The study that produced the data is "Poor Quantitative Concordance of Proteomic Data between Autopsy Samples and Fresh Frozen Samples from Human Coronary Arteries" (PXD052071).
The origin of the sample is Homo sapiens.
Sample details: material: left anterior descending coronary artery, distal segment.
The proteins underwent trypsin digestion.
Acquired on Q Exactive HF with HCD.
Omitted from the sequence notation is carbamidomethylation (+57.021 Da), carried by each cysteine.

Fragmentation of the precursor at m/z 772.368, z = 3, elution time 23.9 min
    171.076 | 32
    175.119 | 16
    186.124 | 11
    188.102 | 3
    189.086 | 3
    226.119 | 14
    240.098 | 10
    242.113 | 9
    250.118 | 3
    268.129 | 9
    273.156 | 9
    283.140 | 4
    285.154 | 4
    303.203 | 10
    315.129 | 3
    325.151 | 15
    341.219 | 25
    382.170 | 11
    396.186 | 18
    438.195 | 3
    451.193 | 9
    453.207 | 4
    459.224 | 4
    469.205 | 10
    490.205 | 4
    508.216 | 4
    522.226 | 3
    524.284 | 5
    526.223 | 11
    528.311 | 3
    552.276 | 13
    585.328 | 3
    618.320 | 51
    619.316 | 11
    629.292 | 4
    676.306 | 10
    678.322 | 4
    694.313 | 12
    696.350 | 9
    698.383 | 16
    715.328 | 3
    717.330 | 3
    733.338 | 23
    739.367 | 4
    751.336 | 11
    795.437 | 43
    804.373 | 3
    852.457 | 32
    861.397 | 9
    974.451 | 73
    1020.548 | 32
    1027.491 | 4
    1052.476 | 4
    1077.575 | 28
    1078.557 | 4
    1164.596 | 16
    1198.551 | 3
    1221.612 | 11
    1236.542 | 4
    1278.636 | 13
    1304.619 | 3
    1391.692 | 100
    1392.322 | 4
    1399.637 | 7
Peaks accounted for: 1391.692 = y16; 795.437 = y8; 852.457 = y9; 1020.548 = y11; 1077.575 = y12; 396.186 = int. P[+15.9949]GPQ; 698.383 = y7; 1164.596 = y13; 325.151 = int. GPP[+15.9949]G; 226.119 = int. GPA; 1278.636 = y15; 552.276 = int. P[+15.9949]GPQGV; 1221.612 = y14; 469.205 = int. P[+15.9949]GGSGP; 303.203 = y3; 242.113 = int. AGP[+15.9949]; 268.129 = int. GPP[+15.9949]; 696.350 = y16++; 453.207 = int. P[+15.9949]GPQG; 285.154 = int. QGV; 283.140 = int. GPQ; 1027.491 = y24-H2O++; 528.311 = y5; 315.129 = int. P[+15.9949]GGS
Leading candidate: GEGGP[+15.9949]P[+15.9949]GVAGP[+15.9949]P[+15.9949]GGSGPAGPP[+15.9949]GPQGVK - long shot
Measured neutral mass: 2314.082 Da